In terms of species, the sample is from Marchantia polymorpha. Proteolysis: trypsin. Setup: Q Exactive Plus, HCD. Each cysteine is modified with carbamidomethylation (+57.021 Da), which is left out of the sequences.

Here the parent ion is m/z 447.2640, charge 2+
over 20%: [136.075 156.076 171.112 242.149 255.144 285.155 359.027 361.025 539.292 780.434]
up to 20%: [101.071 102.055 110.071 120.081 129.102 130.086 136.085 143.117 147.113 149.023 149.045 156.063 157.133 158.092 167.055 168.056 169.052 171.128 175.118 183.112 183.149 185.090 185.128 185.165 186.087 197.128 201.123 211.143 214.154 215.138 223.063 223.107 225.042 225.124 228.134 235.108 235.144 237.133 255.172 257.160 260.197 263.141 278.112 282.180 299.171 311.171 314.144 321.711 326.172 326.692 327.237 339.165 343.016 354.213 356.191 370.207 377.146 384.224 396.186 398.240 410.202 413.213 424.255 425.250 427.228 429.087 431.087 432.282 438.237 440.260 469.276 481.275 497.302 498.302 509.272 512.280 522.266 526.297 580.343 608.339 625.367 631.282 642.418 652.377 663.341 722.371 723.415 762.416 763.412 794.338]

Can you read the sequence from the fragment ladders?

With a charge of 2+, the precursor at m/z 447.2640 amounts to 892.513 Da as a neutral molecule.

Here is the y series, read from the C-terminus and starting from water plus a proton (19.018):
y1 156.076: +137.058 = H
y2 255.144: +99.068 = V
y3 354.213: +99.069 = V
y4 425.250: +71.037 = A
y5 539.292: +114.042 = N
y6 652.377: +113.085 = L/I
y7 723.415: +71.038 = A
y8 780.434: +57.019 = G
From the final y ion to the whole peptide (MH+): 113.09 = L/I

Start at 1.007 (a proton) and follow the b series from the N-terminus:
b2 171.112: +170.105 = a gap (could be A + V, or G + L/I, in either order)
b3 242.149: +71.037 = A
b5 469.276: +227.127 = a gap (could be A + R, or L/I + N, or Q + V, in either order)

Calculated mass 892.513 Da; matched peptide IGAINAVVH. Note that the steps do not separate L from I.

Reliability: 99%
Ion assignments: 156.076: y1, 255.144: y2, 354.213: y3, 425.250: y4, 539.292: y5, 652.377: y6, 326.692: y6^2, 723.415: y7, 780.434: y8, 171.112: b2, 242.149: b3, 469.276: b5, 237.133: y2-18, 522.266: y5-17, 763.412: y8-17, 143.117: a2, 214.154: a3, 157.133: int(AI-28), 158.092: int(NA-28), 185.128: int(AI), 186.087: int(NA), 228.134: int(IN), 285.155: int(NAV), 299.171: int(AIN), 356.191: int(GAIN), 370.207: int(AINA), 384.224: int(NAVV), 398.240: int(INAV), 110.071: imm. H